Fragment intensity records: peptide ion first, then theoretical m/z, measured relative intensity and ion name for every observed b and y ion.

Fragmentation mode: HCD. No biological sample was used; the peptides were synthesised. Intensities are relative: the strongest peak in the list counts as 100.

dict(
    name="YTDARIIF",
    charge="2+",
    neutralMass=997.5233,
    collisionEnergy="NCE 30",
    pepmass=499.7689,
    ms2=[(166.086, 28, "y1"), (265.118, 22, "b2"), (279.170, 5, "y2"), (304.145, 6, "b5 2+"), (360.687, 9, "b6 2+"), (380.145, 2, "b3"), (548.355, 4, "y4"), (607.283, 12, "b5"), (619.393, 37, "y5"), (720.367, 26, "b6"), (734.420, 100, "y6"), (833.452, 16, "b7"), (835.467, 60, "y7")]
)

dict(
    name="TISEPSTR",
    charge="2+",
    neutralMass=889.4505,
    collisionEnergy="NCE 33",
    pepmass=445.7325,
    ms2=[(175.119, 8, "y1"), (215.139, 12, "b2"), (230.629, 2, "y4 2+"), (302.171, 1, "b3"), (460.251, 33, "y4"), (589.294, 8, "y5"), (676.326, 100, "y6")]
)

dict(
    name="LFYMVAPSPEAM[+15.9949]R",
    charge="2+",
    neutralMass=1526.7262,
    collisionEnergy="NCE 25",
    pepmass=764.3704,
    ms2=[(261.160, 12, "b2"), (402.189, 2, "y7 2+"), (424.223, 22, "b3"), (437.708, 2, "y8 2+"), (555.264, 10, "b4"), (619.287, 4, "y5"), (634.294, 4, "y11 2+"), (654.332, 13, "b5"), (706.319, 2, "y6"), (725.369, 17, "b6"), (803.372, 100, "y7"), (874.409, 57, "y8"), (973.477, 21, "y9"), (1104.518, 8, "y10"), (1267.581, 4, "y11")]
)

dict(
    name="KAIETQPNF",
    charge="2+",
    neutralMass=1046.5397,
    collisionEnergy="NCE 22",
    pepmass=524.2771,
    ms2=[(166.086, 20, "y1"), (200.139, 1, "b2"), (280.129, 5, "y2"), (313.223, 9, "b3"), (336.190, 2, "b6 2+"), (377.182, 60, "y3"), (384.716, 2, "b7 2+"), (441.738, 9, "b8 2+"), (505.241, 5, "y4"), (543.314, 9, "b5"), (606.288, 3, "y5"), (671.372, 100, "b6"), (735.331, 4, "y6"), (768.425, 5, "b7"), (848.415, 3, "y7"), (882.468, 25, "b8")]
)

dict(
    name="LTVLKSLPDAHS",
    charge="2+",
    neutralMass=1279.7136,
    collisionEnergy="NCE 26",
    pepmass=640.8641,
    ms2=[(106.050, 4, "y1"), (215.139, 28, "b2"), (243.109, 49, "y2"), (314.146, 80, "y3"), (314.207, 44, "b3"), (427.292, 35, "b4"), (427.722, 11, "y8 2+"), (429.173, 4, "y4"), (484.264, 26, "y9 2+"), (519.813, 2, "b10 2+"), (526.226, 78, "y5"), (533.798, 54, "y10 2+"), (555.386, 13, "b5"), (584.322, 34, "y11 2+"), (588.343, 100, "b11 2+"), (639.310, 24, "y6"), (642.419, 20, "b6"), (726.342, 85, "y7"), (755.503, 28, "b7"), (854.437, 52, "y8"), (1038.619, 33, "b10"), (1066.589, 11, "y10"), (1167.637, 2, "y11")]
)

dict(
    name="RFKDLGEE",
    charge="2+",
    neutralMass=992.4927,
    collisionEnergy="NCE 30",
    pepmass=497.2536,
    ms2=[(148.060, 64, "y1"), (274.153, 4, "b4 2+"), (277.103, 8, "y2"), (304.177, 9, "b2"), (330.695, 7, "b5 2+"), (334.124, 12, "y3"), (359.206, 8, "b6 2+"), (423.727, 100, "b7 2+"), (432.272, 15, "b3"), (447.209, 10, "y4"), (547.299, 74, "b4"), (660.383, 43, "b5"), (717.404, 50, "b6"), (846.447, 44, "b7")]
)

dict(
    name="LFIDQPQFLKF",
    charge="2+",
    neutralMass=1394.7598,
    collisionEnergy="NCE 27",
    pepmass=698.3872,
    ms2=[(166.086, 4, "y1"), (261.160, 100, "b2"), (294.181, 39, "y2"), (374.244, 11, "b3"), (407.265, 10, "y3"), (489.271, 12, "b4"), (554.334, 12, "y4"), (568.311, 9, "y9 2+"), (617.329, 11, "b5"), (641.845, 7, "y10 2+"), (682.392, 3, "y5"), (714.382, 1, "b6"), (779.445, 80, "y6"), (842.441, 14, "b7"), (907.504, 18, "y7"), (989.509, 13, "b8"), (1022.531, 81, "y8"), (1102.593, 13, "b9"), (1135.615, 96, "y9"), (1282.683, 12, "y10")]
)

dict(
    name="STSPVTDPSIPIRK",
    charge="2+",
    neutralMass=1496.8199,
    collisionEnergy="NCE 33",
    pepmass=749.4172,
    ms2=[(147.113, 3, "y1"), (189.087, 3, "b2"), (276.119, 1, "b3"), (303.214, 2, "y2"), (373.172, 4, "b4"), (405.763, 5, "y7 2+"), (472.240, 3, "b5"), (513.351, 33, "y4"), (513.801, 3, "y9 2+"), (563.335, 2, "y10 2+"), (611.861, 34, "y11 2+"), (626.435, 2, "y5"), (655.377, 12, "y12 2+"), (688.315, 3, "b7"), (713.467, 3, "y6"), (810.520, 100, "y7"), (925.547, 12, "y8"), (985.484, 2, "b10"), (1026.594, 26, "y9"), (1125.663, 5, "y10"), (1222.715, 11, "y11"), (1309.747, 3, "y12")]
)

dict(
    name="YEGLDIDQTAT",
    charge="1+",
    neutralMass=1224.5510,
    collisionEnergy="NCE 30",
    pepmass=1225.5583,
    ms2=[(292.150, 5, "y3"), (293.113, 62, "b2"), (350.135, 75, "b3"), (463.219, 18, "b4"), (578.246, 100, "b5"), (691.330, 24, "b6"), (806.357, 28, "b7"), (934.415, 7, "b8"), (1035.463, 11, "b9")]
)

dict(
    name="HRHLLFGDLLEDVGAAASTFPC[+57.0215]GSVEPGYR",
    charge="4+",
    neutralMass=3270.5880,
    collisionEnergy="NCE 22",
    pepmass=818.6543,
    ms2=[(175.119, 2, "y1"), (246.632, 5, "y4 2+"), (492.257, 20, "y4"), (534.951, 2, "b14 3+"), (558.630, 5, "b15 3+"), (561.256, 100, "y10 2+"), (582.309, 8, "b16 3+"), (601.843, 2, "b10 2+"), (605.988, 10, "b17 3+"), (621.299, 13, "y5"), (634.790, 10, "y11 2+"), (666.365, 2, "b11 2+"), (720.367, 7, "y6"), (723.878, 5, "b12 2+"), (773.412, 5, "b13 2+"), (801.923, 5, "b14 2+"), (803.399, 2, "b22 3+"), (807.400, 5, "y7"), (837.442, 11, "b15 2+"), (864.421, 13, "y8"), (872.960, 15, "b16 2+"), (884.439, 2, "b25 3+"), (908.479, 15, "b17 2+"), (951.995, 5, "b18 2+"), (1002.518, 10, "b19 2+"), (1024.452, 7, "y9"), (1076.053, 31, "b20 2+"), (1121.504, 59, "y10")]
)

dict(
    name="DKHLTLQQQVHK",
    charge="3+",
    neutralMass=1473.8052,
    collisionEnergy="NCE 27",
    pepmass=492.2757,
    ms2=[(147.113, 56, "y1"), (244.129, 22, "b2"), (284.172, 36, "y2"), (354.706, 16, "b6 2+"), (381.188, 18, "b3"), (383.240, 16, "y3"), (384.212, 9, "y6 2+"), (418.735, 7, "b7 2+"), (482.764, 24, "b8 2+"), (491.277, 20, "y8 2+"), (494.272, 25, "b4"), (511.299, 20, "y4"), (546.793, 11, "b9 2+"), (547.819, 27, "y9 2+"), (595.320, 15, "b5"), (596.328, 11, "b10 2+"), (616.349, 100, "y10 2+"), (639.357, 36, "y5"), (708.404, 13, "b6"), (767.416, 18, "y6"), (981.548, 9, "y8")]
)